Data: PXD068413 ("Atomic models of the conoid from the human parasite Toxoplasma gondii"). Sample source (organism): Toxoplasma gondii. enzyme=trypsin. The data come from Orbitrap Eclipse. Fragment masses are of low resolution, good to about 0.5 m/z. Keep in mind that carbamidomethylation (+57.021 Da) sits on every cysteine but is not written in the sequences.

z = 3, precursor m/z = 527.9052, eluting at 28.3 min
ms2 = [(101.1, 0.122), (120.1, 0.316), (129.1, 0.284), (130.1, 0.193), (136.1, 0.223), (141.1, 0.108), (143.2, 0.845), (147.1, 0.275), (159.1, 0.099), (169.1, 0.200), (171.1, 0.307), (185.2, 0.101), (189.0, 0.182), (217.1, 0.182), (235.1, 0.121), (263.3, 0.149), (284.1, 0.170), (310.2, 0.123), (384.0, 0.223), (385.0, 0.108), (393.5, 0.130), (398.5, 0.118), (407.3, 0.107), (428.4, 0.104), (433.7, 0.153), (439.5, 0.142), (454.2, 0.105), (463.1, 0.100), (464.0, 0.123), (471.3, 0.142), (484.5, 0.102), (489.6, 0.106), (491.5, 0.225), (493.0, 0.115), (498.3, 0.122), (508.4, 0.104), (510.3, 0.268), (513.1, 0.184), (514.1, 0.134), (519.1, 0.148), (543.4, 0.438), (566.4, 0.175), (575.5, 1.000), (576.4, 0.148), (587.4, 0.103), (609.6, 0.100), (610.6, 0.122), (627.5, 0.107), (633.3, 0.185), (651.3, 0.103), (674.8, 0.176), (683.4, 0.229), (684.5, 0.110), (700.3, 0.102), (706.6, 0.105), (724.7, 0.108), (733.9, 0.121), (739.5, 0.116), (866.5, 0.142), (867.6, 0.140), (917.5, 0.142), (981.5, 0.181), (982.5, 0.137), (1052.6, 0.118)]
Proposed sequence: AVFDPADGSAHGM[Oxidation]YK, 99%
Chemical formula: C69H100N18O23S; Bond coverage: 8 of 14; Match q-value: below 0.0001; Protein match: Inner membrane complex protein 22 (TGME49_316340, A0A125YHU0); Protein positions: 214-228; Precursor neutral mass: 1580.694 Da; Residues the ladder does not order: A1-V2, F3-D4, G8-A10, H11-M13
Assigned peaks:
m/z 120.1: imm F
m/z 129.1: y1-H2O+
m/z 136.1: imm Y
m/z 143.2: a2+
m/z 147.1: y1+
m/z 171.1: b2+
m/z 310.2: y2+
m/z 433.7: y8++
m/z 491.5: y9++
m/z 575.5: y11++
m/z 651.3: y5+
m/z 706.6: y13++
m/z 866.5: y8+
m/z 981.5: y9+
m/z 982.5: y9+ isotope
m/z 1052.6: y10+